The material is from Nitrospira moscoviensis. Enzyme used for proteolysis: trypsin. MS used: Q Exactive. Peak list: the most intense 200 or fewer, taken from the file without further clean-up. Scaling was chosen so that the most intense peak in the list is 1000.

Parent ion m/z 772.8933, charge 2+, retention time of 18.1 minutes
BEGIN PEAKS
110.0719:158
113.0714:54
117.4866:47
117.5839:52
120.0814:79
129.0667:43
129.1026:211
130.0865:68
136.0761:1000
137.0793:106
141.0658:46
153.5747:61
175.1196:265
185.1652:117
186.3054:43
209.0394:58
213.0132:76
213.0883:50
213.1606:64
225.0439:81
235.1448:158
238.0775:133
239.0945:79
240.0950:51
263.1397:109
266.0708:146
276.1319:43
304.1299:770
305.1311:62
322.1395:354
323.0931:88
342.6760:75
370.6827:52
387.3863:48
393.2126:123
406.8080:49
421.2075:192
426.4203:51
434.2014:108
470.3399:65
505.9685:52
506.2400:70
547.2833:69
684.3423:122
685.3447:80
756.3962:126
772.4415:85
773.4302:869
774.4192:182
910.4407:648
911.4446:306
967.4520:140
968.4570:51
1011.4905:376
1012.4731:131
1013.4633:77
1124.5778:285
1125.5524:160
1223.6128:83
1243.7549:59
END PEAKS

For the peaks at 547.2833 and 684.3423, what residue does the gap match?
It works out to 137.0590, which fits histidine (H) (residue mass 137.0589).

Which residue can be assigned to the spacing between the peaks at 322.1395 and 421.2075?
A gap of 99.0680 fits valine (V), residue mass 99.0684.

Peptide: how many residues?
Number of residues: 14.

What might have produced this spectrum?
GTYVITPEHLSGDR (99%)

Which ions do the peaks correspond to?
110.0719 = immonium H | 136.0761 = immonium Y | 137.0793 = immonium Y 13C | 141.0658 = b2-H2O | 175.1196 = y1 | 185.1652 = int. VI-CO | 213.1606 = int. VI | 235.1448 = int. YV-CO | 263.1397 = int. YV | 304.1299 = b3-H2O | 305.1311 = b3-H2O 13C | 322.1395 = b3 | 393.2126 = a4 | 421.2075 = b4 | 434.2014 = y4 | 506.2400 = y9^2 | 547.2833 = y5 | 684.3423 = y6 | 685.3447 = y6 13C | 910.4407 = y8 | 911.4446 = y8 13C | 1011.4905 = y9 | 1124.5778 = y10

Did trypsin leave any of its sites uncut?
No site was missed.